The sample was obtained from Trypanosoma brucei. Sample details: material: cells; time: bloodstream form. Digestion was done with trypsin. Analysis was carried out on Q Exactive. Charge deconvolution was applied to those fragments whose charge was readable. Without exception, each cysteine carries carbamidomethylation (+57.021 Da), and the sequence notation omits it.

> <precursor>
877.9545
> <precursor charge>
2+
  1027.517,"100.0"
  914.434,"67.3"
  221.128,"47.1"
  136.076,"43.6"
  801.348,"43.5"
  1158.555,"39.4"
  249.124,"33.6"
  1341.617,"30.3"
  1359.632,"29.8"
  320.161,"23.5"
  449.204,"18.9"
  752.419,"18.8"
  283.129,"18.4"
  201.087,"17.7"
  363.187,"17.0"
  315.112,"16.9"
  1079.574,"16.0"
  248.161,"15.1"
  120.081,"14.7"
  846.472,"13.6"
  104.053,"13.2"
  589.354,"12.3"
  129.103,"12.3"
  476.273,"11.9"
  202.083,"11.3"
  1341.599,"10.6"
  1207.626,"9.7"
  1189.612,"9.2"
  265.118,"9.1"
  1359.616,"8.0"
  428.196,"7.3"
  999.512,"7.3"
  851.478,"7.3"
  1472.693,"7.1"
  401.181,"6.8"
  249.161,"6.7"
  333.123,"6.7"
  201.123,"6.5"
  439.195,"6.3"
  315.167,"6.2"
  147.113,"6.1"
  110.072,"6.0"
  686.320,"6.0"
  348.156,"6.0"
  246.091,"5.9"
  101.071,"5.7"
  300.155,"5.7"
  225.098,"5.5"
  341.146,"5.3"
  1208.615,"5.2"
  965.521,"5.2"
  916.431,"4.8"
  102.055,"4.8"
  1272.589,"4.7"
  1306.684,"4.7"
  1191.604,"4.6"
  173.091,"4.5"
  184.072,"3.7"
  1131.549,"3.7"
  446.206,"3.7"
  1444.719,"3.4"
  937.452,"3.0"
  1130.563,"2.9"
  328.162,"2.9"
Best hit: TFAEVQNNVYLLDTK
Match confidence: 99%
Competing matches: none in contention
Modified residues: none
Chemical formula: C79H123N19O26
Calculated mass: 1753.8887 Da
Precursor error: +3.3 ppm
Matched intensity: 38%
Cleavages seen: 13 of 14
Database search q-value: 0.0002
Protein: Malic enzyme (Tb11.02.3130, Q385M3)
Organism: Trypanosoma brucei
Fragment matches: 101.071 (immonium Q); 102.055 (immonium E); 120.081 (immonium F); 129.103 (y1-H2O); 136.076 (immonium Y); 147.113 (y1); 221.128 (a2); 248.161 (y2); 249.124 (b2); 300.155 (internal-AEV); 320.161 (b3); 328.162 (internal-NNV); 348.156 (internal-FAE); 363.187 (y3); 449.204 (b4); 476.273 (y4); 589.354 (y5); 752.419 (y6); 851.478 (y7); 965.521 (y8); 1079.574 (y9); 1189.612 (y10-H2O); 1207.626 (y10); 1306.684 (y11)